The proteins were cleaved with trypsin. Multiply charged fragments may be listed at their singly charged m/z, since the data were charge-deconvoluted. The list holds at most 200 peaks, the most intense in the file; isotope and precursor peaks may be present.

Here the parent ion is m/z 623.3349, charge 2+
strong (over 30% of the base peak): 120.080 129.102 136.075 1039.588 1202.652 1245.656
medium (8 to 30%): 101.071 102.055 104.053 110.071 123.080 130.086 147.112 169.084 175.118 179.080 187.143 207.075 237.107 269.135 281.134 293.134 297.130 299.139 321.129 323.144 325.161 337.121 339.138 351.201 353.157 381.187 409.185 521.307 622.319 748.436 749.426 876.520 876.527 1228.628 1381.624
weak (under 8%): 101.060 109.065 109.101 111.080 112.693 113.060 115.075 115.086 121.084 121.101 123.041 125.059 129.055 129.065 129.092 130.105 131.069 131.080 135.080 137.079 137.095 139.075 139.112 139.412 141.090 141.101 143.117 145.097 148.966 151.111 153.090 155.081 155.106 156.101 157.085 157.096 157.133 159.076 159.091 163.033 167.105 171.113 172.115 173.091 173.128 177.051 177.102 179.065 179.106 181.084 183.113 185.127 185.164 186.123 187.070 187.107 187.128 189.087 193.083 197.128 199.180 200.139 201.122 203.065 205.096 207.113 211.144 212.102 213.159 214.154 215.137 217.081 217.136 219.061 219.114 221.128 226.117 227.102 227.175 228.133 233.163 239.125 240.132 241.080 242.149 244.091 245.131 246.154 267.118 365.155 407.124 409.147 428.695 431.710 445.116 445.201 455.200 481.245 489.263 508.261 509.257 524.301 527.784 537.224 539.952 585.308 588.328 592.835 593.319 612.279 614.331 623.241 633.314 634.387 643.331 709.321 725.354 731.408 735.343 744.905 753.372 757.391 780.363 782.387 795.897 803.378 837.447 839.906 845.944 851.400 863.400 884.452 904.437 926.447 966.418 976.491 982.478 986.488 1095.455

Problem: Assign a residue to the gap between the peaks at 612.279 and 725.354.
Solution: Gap: 113.075 | Match: leucine or isoleucine (L/I) | Residue mass: 113.084

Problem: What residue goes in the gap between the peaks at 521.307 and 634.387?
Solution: The interval measures 113.080 and matches leucine or isoleucine (L/I), residue mass 113.084.

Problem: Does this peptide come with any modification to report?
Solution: Yes, specifically carbamylation on the N-terminus.

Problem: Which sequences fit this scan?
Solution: (carb)-YYKNIGLGFK - high

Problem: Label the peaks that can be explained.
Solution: 120.080 [imm F]; 121.084 [imm F iso1]; 129.102 [y1-H2O]; 130.086 [y1-NH3]; 130.105 [y1-H2O iso1]; 136.075 [imm Y]; 137.079 [imm Y iso1]; 147.112 [y1]; 179.080 [a1]; 207.075 [b1]; 228.133 [int. GLG]; 351.201 [y3]; 521.307 [y5]; 612.279 [b4]; 614.331 [p-H2O 2+]; 634.387 [y6]; 725.354 [b5]; 731.408 [y7-NH3]; 748.436 [y7]; 782.387 [b6]; 876.527 [y8]; 1039.588 [y9]; 1245.656 [p]